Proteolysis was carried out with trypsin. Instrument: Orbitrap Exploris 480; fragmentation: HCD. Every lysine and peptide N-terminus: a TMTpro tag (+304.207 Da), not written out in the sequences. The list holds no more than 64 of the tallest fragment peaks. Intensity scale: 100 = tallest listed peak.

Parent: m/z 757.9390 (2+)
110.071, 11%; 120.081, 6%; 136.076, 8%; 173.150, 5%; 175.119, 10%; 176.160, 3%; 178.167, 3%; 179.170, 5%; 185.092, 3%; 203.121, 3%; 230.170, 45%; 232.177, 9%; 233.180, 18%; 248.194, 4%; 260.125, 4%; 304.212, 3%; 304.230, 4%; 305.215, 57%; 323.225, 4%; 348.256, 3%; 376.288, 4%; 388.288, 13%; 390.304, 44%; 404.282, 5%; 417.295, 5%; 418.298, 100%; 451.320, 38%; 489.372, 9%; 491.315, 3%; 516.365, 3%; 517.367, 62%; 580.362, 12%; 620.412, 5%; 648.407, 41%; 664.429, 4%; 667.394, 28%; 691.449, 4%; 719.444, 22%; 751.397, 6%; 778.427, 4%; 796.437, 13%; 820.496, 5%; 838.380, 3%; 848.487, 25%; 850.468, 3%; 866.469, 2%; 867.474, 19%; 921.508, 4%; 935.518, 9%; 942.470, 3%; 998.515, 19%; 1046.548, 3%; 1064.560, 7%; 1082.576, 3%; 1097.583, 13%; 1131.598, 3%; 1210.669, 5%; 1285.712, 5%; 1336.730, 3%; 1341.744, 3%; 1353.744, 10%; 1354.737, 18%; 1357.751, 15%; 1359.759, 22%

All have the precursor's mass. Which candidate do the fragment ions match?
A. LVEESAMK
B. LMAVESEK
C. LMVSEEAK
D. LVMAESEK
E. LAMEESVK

Answer: D, LVMAESEK. Matched b and y fragment ions: 6 for A, 10 for B, 6 for C, 14 for D and 4 for E.

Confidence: 99%
Peaks accounted for:
cleaved tag: 305.215
a1: 390.304
b1: 418.298
y1: 451.320
a2: 489.372
b2: 517.367
y2: 580.362
a3: 620.412
b3: 648.407
y3: 667.394
a4: 691.449
b4: 719.444
y4-H2O: 778.427
y4: 796.437
a5: 820.496
b5: 848.487
y5: 867.474
b6: 935.518
y6: 998.515
b7-H2O: 1046.548
b7: 1064.560
y7: 1097.583